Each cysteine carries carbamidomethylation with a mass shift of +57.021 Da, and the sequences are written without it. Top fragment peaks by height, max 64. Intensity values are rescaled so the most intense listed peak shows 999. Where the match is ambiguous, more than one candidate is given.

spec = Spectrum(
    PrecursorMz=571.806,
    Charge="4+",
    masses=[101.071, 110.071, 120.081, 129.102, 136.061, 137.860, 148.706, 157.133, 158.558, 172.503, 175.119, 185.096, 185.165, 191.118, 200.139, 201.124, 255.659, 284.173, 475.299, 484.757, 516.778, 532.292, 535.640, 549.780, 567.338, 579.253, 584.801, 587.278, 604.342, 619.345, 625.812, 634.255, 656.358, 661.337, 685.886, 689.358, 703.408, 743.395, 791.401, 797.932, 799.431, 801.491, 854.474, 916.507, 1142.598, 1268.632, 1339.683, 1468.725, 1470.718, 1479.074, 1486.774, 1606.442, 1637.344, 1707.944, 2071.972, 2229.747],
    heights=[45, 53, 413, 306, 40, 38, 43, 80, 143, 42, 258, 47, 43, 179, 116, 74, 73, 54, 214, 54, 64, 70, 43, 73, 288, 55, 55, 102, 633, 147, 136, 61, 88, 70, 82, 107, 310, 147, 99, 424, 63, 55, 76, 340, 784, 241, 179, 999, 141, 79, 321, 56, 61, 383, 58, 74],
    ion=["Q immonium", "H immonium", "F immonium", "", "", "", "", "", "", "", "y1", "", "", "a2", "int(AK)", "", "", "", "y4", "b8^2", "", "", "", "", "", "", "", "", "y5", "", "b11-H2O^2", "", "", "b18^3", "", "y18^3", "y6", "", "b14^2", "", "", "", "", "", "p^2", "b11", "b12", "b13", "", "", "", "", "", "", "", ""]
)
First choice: AFDHRLIDQATAEIVETAKR
Est. probability: 99%
Theoretical neutral mass: 2283.1971 Da | Matched intensity: 53% | Cleavages seen: 10 of 19 | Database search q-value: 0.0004 | Source protein: Small ribosomal subunit protein uS10 (rpsJ, P0A7R7) | Protein positions: 12-31 | Organism: Escherichia coli | Order not fixed by the main ion series: A1-F2, D3-D8, Q9-T11, T17-A18

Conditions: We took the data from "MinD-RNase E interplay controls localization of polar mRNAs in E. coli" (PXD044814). Sample from Escherichia coli. Conditions of this sample: strain: chi1488 (minicell-producing); material: minicells (cell poles); extract: anti-GFP pull-down of MS2-GFP-bound RNA, on-bead tryptic digest. enzyme=trypsin. The mass spectrometer was Q Exactive Plus. Where isotope peaks gave a fragment's charge, it was converted to its singly charged m/z.